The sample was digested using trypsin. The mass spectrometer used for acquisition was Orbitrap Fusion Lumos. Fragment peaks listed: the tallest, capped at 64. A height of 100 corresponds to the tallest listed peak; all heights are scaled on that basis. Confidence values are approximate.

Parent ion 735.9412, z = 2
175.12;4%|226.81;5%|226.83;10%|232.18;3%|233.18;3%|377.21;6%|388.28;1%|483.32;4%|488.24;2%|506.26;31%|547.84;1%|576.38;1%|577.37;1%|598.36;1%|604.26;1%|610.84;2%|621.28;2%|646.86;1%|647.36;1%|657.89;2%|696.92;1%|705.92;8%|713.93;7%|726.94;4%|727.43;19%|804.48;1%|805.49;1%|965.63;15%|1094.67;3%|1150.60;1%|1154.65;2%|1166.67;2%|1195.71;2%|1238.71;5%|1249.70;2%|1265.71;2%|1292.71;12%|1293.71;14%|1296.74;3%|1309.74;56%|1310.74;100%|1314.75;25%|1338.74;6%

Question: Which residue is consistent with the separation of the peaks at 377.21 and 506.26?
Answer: The gap equals 129.05 and corresponds to glutamate (E), which has a residue mass of 129.04.

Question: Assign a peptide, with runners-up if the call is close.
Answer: (tmtpro)-K(tmtpro)LDETTR (0.99)

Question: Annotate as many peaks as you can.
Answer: 175.12 (y(1)); 377.21 (y(3)); 488.24 (y(4)-H2O); 506.26 (y(4)); 547.84 (b(4)++); 598.36 (b(5)++); 604.26 (y(5)-NH3); 621.28 (y(5)); 726.94 (parent-H2O++); 727.43 (parent-NH3++); 965.63 (b(3)); 1094.67 (b(4)); 1195.71 (b(5))

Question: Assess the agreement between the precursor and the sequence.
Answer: The theoretical value, m/z 735.9422, yields a relative error of -1.4 ppm.

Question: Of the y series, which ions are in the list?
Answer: y1, y3, y4 and y5.